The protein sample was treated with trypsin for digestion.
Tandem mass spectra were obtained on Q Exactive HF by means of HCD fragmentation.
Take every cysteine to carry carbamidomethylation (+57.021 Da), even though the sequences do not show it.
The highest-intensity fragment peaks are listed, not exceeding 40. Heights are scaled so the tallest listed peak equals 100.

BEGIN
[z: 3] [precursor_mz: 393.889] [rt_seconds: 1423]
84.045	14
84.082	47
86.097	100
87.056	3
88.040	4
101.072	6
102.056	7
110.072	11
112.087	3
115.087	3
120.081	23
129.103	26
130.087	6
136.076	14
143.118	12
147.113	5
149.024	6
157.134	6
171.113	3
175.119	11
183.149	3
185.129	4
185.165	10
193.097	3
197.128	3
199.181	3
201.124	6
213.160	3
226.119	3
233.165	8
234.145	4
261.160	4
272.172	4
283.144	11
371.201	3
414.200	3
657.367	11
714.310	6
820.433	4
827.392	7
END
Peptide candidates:
  VLFYTGKSHK - 0.99
Formula: C56H86N14O14; Explained intensity: 67%; Observed mass: 1178.645 Da; Order taken from the database: V1-L2, T5-K7, S8-H9
Ion assignments:
84.08: imm(K-NH3)
86.10: imm(L/I)
110.07: imm(H)
120.08: imm(F)
129.10: y_1-H2O
130.09: y_1-NH3
136.08: imm(Y)
147.11: y_1
185.17: a_2
213.16: b_2
233.17: internal-LF-CO
261.16: internal-LF
371.20: y_3
657.37: y_6
820.43: y_7